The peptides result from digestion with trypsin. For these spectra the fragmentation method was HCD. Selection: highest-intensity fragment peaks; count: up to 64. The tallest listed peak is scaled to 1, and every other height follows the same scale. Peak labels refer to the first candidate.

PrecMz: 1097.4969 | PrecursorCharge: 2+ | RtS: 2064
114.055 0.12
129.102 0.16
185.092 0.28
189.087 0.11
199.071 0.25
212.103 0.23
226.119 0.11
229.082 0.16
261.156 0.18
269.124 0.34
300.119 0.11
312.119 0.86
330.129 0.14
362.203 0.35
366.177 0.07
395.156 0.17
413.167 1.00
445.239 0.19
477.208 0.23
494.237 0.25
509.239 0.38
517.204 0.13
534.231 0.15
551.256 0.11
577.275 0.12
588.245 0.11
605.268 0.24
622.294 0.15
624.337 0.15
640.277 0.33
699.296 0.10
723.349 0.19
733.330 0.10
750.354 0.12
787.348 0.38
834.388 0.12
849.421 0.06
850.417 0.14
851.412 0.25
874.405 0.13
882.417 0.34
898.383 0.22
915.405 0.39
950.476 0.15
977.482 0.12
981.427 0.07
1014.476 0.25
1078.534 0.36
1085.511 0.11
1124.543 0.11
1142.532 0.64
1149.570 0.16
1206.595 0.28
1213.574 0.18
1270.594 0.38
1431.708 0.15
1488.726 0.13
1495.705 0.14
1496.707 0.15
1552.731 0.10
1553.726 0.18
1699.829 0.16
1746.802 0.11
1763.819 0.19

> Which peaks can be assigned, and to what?
261.156  y2
362.203  y3
509.239  y4
640.277  y5
787.348  y6
915.405  y7
1014.476  y8
1085.511  y9
1142.532  y10
1213.574  y11
1270.594  y12
1495.705  y14
1552.731  y15
1763.819  y17
882.417  y17(2+)
114.055  b1
229.082  b2
330.129  b3
699.296  b7
981.427  b10
129.102  y1-18
445.239  y4-64
723.349  y6-64
851.412  y7-64
898.383  y7-17
950.476  y8-64
1078.534  y10-64
1149.570  y11-64
1206.595  y12-64
1431.708  y14-64
1488.726  y15-64
1699.829  y17-64
1746.802  y17-17
850.417  y17-64(2+)
312.119  b3-18
413.167  b4-18
212.103  int PN
226.119  int PQ
269.124  int PNG
366.177  int PNGP
494.237  int PNGPQ
551.256  int PNGPQG
1496.707  y14 13C
1553.726  y15 13C

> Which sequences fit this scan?
[+42.0106]-ADTTPNGPQGAGAVQFMM[+15.9949]TNK (very high, 98%)

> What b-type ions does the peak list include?
b1, b2, b3, b7 and b10.

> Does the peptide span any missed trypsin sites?
No, none.